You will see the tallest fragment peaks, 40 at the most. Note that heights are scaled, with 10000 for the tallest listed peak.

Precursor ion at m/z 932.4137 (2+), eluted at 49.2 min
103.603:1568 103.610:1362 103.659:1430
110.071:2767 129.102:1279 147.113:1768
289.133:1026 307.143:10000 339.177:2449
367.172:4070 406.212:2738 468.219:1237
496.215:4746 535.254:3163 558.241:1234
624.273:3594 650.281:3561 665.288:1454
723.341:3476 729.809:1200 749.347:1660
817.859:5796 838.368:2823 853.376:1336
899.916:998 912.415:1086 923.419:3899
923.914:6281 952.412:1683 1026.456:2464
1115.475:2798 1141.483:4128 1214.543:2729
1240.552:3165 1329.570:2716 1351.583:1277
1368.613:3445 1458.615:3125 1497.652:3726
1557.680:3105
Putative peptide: TGAHEQVDNYVDEVC[Carbamidomethyl]K (prob. 99%)
Mods: carbamidomethylation on C15 | Chemical formula: C77H118N22O30S | Precursor mass error: +1.3 ppm | Matched intensity: 86% | Cleavages seen: 14 of 15 | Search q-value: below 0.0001 | Measured neutral mass: 1862.813 Da
Fragment matches: 110.071 = imm(H) | 129.102 = y1-H2O | 147.113 = y1 | 289.133 = y2-H2O | 307.143 = y2 | 339.177 = a4 | 367.172 = b4 | 406.212 = y3 | 468.219 = a5 | 496.215 = b5 | 535.254 = y4 | 558.241 = b10++ | 624.273 = b6 | 650.281 = y5 | 665.288 = b12++ | 723.341 = b7 | 729.809 = b13++ | 749.347 = y6 | 817.859 = y13++ | 838.368 = b8 | 853.376 = y14++ | 912.415 = y7 | 952.412 = b9 | 1026.456 = y8 | 1115.475 = b10 | 1141.483 = y9 | 1214.543 = b11 | 1240.552 = y10 | 1329.570 = b12 | 1351.583 = y11-NH3 | 1368.613 = y11 | 1458.615 = b13 | 1497.652 = y12 | 1557.680 = b14

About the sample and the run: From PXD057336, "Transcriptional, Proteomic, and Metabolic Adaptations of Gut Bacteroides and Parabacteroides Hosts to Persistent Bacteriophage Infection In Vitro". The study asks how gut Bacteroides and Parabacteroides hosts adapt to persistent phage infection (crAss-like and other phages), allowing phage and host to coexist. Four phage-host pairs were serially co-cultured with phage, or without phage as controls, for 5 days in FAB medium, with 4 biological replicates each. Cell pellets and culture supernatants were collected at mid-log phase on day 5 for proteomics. Enzymatic digestion was performed using trypsin. Fragmentation by HCD; spectra measured on Orbitrap Exploris 480.